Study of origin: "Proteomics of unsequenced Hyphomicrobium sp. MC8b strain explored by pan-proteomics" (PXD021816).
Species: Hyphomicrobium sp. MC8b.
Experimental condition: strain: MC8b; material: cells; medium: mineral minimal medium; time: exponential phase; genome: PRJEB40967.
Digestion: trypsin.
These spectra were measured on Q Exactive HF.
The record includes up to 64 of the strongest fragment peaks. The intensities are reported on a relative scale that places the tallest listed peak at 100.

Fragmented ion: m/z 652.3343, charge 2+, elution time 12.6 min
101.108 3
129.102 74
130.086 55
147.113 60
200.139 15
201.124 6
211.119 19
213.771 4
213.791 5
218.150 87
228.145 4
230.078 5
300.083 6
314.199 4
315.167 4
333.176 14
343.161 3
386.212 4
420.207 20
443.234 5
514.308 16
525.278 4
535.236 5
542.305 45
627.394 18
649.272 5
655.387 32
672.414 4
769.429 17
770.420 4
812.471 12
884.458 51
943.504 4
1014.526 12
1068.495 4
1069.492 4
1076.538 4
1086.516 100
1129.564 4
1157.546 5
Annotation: [(147.113, "y1"), (218.150, "y2"), (333.176, "y3"), (420.207, "y4"), (535.236, "y5"), (649.272, "y6"), (228.145, "b2"), (386.212, "b4"), (443.234, "b5"), (542.305, "b6"), (655.387, "b7"), (769.429, "b8"), (884.458, "b9"), (1086.516, "b11"), (1157.546, "b12"), (129.102, "y1-H2O"), (130.086, "y1-NH3"), (200.139, "y2-H2O"), (201.124, "y2-NH3"), (315.167, "y3-H2O"), (211.119, "b2-NH3"), (525.278, "b6-NH3"), (1068.495, "b11-H2O"), (1069.492, "b11-NH3"), (514.308, "a6"), (627.394, "a7"), (1129.564, "a12"), (230.078, "internal-ND"), (343.161, "internal-LND"), (101.108, "imm(K)")]
First choice: ARGTGVLNDSDAK (99%)
PTMs: none
Formula: C52H90N18O21
Share of listed intensity explained: 92%
Cleavages seen: 10 of 12
Source protein: Large ribosomal subunit protein bL35 (rpmI, A0A1I7MU68)
Observed mass: 1302.654 Da